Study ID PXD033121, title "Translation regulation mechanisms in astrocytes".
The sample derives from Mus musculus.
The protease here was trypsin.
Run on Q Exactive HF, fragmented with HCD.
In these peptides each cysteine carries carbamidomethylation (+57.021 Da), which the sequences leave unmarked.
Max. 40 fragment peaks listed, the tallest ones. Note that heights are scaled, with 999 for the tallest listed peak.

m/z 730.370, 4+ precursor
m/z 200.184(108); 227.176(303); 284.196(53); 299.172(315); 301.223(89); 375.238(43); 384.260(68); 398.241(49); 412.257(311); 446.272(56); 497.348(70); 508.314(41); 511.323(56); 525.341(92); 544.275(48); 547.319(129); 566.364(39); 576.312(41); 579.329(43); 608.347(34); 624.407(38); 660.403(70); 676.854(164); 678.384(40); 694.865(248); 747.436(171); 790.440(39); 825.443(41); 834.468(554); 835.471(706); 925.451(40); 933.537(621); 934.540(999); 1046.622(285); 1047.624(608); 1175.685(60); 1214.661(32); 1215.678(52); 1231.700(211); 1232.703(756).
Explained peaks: no assignments
Peptide candidates: unassigned